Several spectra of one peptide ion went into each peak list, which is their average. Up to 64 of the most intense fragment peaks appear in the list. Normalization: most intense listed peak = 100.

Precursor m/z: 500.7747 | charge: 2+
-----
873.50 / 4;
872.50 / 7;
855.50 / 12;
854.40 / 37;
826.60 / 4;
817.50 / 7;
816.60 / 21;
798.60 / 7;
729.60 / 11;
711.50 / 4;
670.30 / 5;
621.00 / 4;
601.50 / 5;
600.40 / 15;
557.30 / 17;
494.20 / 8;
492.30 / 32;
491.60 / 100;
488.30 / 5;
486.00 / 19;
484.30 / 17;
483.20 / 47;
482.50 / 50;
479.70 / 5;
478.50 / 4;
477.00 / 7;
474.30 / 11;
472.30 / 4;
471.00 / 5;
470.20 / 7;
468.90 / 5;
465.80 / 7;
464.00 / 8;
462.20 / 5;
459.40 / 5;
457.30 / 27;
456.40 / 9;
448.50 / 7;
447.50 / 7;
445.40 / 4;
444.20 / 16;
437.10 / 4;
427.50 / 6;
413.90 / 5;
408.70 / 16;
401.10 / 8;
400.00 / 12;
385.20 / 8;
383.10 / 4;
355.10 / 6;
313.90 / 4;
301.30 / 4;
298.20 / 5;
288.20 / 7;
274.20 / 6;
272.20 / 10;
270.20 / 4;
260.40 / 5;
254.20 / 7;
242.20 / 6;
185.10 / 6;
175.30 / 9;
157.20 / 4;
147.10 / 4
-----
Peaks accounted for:
y1+	147.10
y2+	260.40
y4+	444.20
y5+	600.40
y6+	729.60
y7+	816.60
y7++	408.70
y8++	457.30
b2+	185.10
b3+	272.20
b5+	557.30
b8+	854.40
y2-H2O+	242.20
y6-H2O+	711.50
y7-H2O++	400.00
b3-H2O+	254.20
b4-H2O+	383.10
a2+	157.20
precursor-H2O++	491.60
y4+ isotope	445.40
y5+ isotope	601.50
y7+ isotope	817.50
b8+ isotope	855.50
Best hit: SPSERPSLK
Estimated confidence: very strong
Modifications: none
Explained intensity: 48%
Bond coverage: 7 of 8
Protein: Phenylalanine--tRNA ligase beta subunit (frs1, O42849)
Location: 46-54
Taxon: Schizosaccharomyces pombe
Residues whose order the peaks leave open: P6-S7

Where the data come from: Sample from Schizosaccharomyces pombe. Peptides were fragmented with CID. Expect fragment mass errors of up to 0.5 m/z.